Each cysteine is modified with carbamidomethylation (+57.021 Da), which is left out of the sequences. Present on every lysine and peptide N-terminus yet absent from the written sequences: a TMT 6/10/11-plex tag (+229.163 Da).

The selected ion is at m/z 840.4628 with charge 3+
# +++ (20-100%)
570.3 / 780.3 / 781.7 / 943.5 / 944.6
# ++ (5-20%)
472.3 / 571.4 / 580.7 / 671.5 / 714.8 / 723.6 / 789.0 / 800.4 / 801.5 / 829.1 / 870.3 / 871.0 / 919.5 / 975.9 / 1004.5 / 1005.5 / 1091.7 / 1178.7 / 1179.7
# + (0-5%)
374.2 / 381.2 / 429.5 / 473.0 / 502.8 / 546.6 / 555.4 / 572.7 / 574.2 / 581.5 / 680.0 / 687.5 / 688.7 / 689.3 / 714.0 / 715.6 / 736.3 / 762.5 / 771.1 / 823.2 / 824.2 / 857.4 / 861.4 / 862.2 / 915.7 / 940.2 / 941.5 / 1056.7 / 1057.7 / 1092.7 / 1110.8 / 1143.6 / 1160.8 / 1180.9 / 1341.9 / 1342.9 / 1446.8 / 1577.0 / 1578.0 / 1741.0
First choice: TAGDLLGFSSPTSIYPLPGLQR
Certainty: high, 99%
Calculated mass: 2518.3634 Da
Explained intensity: 61%
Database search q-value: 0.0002
Neutral mass: 2518.367 Da
Residues whose order the peaks leave open: T1-L5, P11-S13, P16-L17, P18-R22
Fragment ions:
472.3,y8++
570.3,y5
571.4,y5 M+1
671.5,y12++
680.0,b12-H2O++
687.5,b5
714.8,y13++
723.6,b13-H2O++
780.3,y7
789.0,b14++
800.4,b6
857.4,b7
943.5,y8
975.9,b17++
1004.5,b8
1005.5,b8 M+1
1056.7,y9
1057.7,y9 M+1
1091.7,b9
1092.7,b9 M+1
1178.7,b10
1341.9,y12
1577.0,b14

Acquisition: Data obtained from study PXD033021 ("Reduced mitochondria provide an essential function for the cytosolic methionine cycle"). Source species: Paratrimastix pyriformis. Sample conditions: material: cells; tmt channels: differential centrifugation subcellular fractions (LOPIT). Protein digestion was performed with trypsin. Instrument used: Orbitrap Fusion. Fragmentation used: CID. Fragment tolerance: 0.5 m/z.